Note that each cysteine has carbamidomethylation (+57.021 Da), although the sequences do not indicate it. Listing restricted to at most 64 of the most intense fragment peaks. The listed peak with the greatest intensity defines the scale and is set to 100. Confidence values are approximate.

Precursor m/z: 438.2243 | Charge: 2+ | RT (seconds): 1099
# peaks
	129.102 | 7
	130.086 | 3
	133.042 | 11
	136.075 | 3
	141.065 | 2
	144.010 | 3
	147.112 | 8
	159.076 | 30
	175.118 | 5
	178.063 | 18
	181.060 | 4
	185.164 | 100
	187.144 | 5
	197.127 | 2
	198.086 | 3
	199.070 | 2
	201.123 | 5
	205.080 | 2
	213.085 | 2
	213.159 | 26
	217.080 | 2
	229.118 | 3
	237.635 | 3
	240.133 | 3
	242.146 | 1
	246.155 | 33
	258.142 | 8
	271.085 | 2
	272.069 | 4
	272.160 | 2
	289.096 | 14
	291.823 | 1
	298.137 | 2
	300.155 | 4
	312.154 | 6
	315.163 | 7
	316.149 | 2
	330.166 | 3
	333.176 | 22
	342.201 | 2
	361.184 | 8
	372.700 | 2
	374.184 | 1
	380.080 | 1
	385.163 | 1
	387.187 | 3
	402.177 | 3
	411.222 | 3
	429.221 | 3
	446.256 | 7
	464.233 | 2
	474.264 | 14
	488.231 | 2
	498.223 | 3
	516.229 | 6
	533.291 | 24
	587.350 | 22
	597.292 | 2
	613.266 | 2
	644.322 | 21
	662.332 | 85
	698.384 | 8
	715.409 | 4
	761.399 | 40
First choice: CQIIDAR [99%]
Modifications: only the fixed ones
Molecular formula: C35H62N12O12S
Theoretical neutral mass: 874.4331 Da
Explained intensity: 23%
Bonds covered: 6 of 6
From protein: Dynein axonemal light chain 1 (ccep-97, O16366)
Residues: 101-107
Species: Caenorhabditis elegans
Precursor neutral mass: 874.434 Da
Residues whose order the peaks leave open: none
Annotated peaks:
  175.118 y1
  246.155 y2
  361.184 y3
  474.264 y4
  237.635 y4(2+)
  587.350 y5
  715.409 y6
  289.096 b2
  402.177 b3
  698.384 y6-NH3
  271.085 b2-H2O
  272.069 b2-NH3
  613.266 b5-NH3
  133.042 a1
  374.184 a3
  429.221 prec-H2O(2+)
  300.155 IDA internal
  342.201 IID internal

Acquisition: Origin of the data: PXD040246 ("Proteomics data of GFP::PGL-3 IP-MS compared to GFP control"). Organism of origin: Caenorhabditis elegans. Experimental condition: material: embryos; treatment: heat stress (26 °C); extract: GFP-Trap immunoprecipitation. Digestion protease: trypsin. How were the spectra acquired? On Orbitrap Exploris 480, using HCD.